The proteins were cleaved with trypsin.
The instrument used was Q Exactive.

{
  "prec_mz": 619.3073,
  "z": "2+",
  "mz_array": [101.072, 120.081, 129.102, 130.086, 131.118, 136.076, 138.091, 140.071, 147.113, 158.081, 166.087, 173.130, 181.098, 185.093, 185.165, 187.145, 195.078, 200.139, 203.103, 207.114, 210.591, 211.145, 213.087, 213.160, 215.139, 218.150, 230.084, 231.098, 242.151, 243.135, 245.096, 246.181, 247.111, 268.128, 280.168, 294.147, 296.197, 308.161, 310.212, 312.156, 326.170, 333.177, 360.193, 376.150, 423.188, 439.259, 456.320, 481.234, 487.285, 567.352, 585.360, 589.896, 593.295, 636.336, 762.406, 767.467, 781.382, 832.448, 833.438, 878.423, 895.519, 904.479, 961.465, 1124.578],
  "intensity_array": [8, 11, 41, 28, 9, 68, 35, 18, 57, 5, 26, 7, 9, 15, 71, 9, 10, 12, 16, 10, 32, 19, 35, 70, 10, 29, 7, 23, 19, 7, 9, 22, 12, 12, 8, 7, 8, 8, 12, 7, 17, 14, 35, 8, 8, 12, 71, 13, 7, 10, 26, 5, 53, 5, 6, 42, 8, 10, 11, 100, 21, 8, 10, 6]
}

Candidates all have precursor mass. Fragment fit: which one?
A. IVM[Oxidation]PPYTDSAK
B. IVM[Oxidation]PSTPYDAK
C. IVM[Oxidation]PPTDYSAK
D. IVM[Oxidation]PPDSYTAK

IVM[Oxidation]PSTPYDAK, candidate B. Matched b and y ions by option: 6 for A, 8 for B, 6 for C and 6 for D.

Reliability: 99%
Labelled peaks:
- y1 +K, 147.113
- y2 +A, 218.150
- y3 +D, 333.177
- y5 +PY, 593.295
- y7 +ST, 781.382
- y8 +P, 878.423
- b2 +IV, 213.160
- b3 +M[Oxidation], 360.193
- y1-H2O, 129.102
- y1-NH3, 130.086
- y2-H2O, 200.139
- y9-CH4SO, 961.465
- b3-CH4SO, 296.197
- a2, 185.165
- internal PS, 185.093
- internal M[Oxidation]P, 245.096
- internal VM[Oxidation], 247.111
- internal PYD, 376.150
- imm. Y, 136.076